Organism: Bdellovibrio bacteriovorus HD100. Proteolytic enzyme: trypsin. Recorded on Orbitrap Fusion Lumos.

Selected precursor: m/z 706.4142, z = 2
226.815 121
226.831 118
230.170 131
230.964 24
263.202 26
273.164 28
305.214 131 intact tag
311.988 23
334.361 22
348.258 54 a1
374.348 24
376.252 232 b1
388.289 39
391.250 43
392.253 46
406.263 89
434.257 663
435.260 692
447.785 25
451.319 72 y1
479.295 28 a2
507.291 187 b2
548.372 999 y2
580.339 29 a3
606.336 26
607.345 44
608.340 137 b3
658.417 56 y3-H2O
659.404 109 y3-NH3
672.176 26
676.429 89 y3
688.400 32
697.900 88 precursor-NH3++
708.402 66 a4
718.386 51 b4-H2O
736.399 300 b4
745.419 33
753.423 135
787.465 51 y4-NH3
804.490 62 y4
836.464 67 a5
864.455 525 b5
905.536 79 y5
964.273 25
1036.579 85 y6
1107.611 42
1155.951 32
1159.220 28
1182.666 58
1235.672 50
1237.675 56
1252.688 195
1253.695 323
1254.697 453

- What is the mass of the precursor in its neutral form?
  Evaluating 2 × (m/z − 1.00728) gives 1410.814 Da.

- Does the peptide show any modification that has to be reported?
  Yes. Modification entry: a TMTpro tag on the N-terminus and a TMTpro tag on K7.

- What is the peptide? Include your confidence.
  (tmtpro)-AMTQQPK(tmtpro)
Confidence in the match: very high
Other possibilities: none close

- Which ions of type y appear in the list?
  y1, y2, y3, y4, y5 and y6.